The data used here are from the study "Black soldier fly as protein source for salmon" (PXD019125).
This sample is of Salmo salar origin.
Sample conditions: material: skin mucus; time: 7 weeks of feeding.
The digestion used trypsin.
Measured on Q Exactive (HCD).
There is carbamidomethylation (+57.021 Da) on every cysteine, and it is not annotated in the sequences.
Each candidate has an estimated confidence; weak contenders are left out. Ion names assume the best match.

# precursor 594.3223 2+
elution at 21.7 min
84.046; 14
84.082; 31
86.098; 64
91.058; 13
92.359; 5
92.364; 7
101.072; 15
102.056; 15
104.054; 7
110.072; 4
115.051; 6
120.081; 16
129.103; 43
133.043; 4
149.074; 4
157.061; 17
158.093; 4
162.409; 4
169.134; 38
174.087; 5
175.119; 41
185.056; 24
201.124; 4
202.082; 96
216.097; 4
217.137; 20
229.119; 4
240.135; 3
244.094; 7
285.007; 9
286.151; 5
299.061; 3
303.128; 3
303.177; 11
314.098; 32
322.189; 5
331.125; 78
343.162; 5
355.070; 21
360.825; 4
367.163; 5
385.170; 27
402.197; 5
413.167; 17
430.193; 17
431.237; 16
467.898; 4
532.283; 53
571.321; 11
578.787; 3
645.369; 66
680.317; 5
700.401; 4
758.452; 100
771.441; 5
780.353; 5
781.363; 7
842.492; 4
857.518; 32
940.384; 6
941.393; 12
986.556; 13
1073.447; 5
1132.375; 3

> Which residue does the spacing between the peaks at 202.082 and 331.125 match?
The spacing of 129.043 matches glutamate (E), whose residue mass is 129.043.

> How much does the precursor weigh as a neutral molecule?
M = (m/z − 1.00728) × 2 = 1186.630 Da.

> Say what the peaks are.
175.12 -> y1 +R | 303.18 -> y2 +Q | 431.24 -> y3 +Q | 532.28 -> y4 +T | 645.37 -> y5 +L | 758.45 -> y6 +I | 857.52 -> y7 +V | 986.56 -> y8 +E | 202.08 -> b2 +SN | 331.13 -> b3 +E | 430.19 -> b4 +V | 158.09 -> y1-NH3 | 286.15 -> y2-NH3 | 185.06 -> b2-NH3 | 314.10 -> b3-NH3 | 413.17 -> b4-NH3 | 174.09 -> a2 | 303.13 -> a3 | 402.20 -> a4 | 201.12 -> EV-CO internal | 216.10 -> NE-CO internal | 229.12 -> EV internal | 244.09 -> NE internal | 343.16 -> NEV internal | 84.05 -> immonium E-H2O | 86.10 -> immonium L/I | 101.07 -> immonium Q | 102.06 -> immonium E

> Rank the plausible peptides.
SNEVILTQQR
Assignment confidence: 99%
Other candidates: nothing close

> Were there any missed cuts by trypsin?
Missed sites: 0.

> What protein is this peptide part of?
LOW QUALITY PROTEIN: intestinal mucin-like protein (LOC106597983, A0ABM3E201), residues 358 to 367.

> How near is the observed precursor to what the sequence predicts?
The deviation from the calculated m/z of 594.3226 is -0.5 ppm.

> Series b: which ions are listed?
b2, b3 and b4.